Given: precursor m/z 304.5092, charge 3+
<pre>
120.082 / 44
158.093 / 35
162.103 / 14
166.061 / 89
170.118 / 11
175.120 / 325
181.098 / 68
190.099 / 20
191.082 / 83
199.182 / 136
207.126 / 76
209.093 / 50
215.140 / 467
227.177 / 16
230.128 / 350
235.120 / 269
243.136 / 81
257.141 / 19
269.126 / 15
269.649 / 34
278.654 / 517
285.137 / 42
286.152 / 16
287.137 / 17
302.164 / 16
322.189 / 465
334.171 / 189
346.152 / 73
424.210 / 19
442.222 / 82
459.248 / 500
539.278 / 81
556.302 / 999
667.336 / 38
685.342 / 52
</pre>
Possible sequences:
  LLEPHFR (confidence 0.99)
Modifications: none
Precursor mass error: +3.6 ppm
Bonds covered: 5 of 6
Measured neutral mass: 910.506 Da
Stretches of unproven order: none
Interpreted peaks: 120.082 = immonium F, 158.093 = y(1)-NH3+, 175.120 = y(1)+, 199.182 = a(2)+, 207.126 = int(PH-CO), 215.140 = int(LE-CO), 227.177 = b(2)+, 230.128 = y(3)++, 235.120 = int(PH), 243.136 = int(LE), 257.141 = int(HF-CO), 278.654 = y(4)++, 285.137 = int(HF), 322.189 = y(2)+, 334.171 = y(5)-H2O++, 442.222 = y(3)-NH3+, 459.248 = y(3)+, 539.278 = y(4)-NH3+, 556.302 = y(4)+, 667.336 = y(5)-H2O+, 685.342 = y(5)+

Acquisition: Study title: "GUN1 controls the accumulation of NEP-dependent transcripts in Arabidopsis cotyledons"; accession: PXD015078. Sample species: Arabidopsis thaliana. Experimental condition: strain: Col-0; genotype: wild type; material: seedlings (cotyledons); treatment: none (no lincomycin); time: 6 days after sowing; extract: soluble protein fraction. Proteolysis: trypsin. Spectrometer: Q Exactive.